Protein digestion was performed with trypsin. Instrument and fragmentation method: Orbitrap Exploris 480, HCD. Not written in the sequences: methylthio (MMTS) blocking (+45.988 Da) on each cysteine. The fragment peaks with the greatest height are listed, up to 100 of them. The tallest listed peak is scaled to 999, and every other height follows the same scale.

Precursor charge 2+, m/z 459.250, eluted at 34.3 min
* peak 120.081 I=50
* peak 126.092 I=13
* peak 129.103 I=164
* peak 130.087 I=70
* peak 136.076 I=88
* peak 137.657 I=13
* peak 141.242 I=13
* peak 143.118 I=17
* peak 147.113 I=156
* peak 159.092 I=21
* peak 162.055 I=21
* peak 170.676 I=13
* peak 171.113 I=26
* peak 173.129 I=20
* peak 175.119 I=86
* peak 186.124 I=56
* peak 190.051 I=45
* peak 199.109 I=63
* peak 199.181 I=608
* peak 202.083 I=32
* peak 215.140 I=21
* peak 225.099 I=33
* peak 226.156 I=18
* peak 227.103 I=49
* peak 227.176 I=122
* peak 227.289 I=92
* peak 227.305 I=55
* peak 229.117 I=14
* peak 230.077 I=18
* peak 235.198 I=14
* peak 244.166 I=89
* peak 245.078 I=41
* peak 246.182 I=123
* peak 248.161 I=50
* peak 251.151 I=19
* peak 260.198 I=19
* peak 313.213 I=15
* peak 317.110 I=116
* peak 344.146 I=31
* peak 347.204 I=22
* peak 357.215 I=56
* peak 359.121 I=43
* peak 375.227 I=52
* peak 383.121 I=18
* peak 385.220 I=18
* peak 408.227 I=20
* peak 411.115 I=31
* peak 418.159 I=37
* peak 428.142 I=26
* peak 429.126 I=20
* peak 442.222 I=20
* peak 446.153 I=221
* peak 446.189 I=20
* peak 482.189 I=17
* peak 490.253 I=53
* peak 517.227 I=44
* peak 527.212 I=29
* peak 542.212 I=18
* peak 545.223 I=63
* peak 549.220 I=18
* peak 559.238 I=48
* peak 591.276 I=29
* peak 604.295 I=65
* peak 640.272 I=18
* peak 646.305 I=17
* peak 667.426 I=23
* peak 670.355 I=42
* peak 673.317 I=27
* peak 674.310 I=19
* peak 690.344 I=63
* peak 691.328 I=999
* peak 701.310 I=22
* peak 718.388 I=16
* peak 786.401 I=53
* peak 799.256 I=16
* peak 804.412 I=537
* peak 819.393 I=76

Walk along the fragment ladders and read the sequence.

The neutral mass of the precursor (m/z 459.250, 2+) is 916.485 Da.

Starting from water plus a proton (19.018), the y series reads from the C-terminus:
y1 147.113: +128.095 = K
y2 246.182: +99.069 = V
y3 375.227: +129.045 = E
y4 490.253: +115.026 = D
y5 604.295: +114.042 = N
y6 691.328: +87.033 = S
y7 804.412: +113.084 = L/I
MH+ exceeds the last y ion by 113.08, corresponding to L/I

Match: ILSNDEVK, calculated mass 916.487 Da. Caveat: nothing in these steps tells L from I.

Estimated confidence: 99%
Marked peaks: 147.113 = y(1), 246.182 = y(2), 375.227 = y(3), 490.253 = y(4), 604.295 = y(5), 691.328 = y(6), 804.412 = y(7), 227.176 = b(2), 129.103 = y(1)-H2O, 130.087 = y(1)-NH3, 357.215 = y(3)-H2O, 673.317 = y(6)-H2O, 786.401 = y(7)-H2O, 199.181 = a(2), 202.083 = internal SN, 229.117 = internal EV, 230.077 = internal ND, 245.078 = internal DE, 317.110 = internal SND, 344.146 = internal DEV, 359.121 = internal NDE, 446.153 = internal SNDE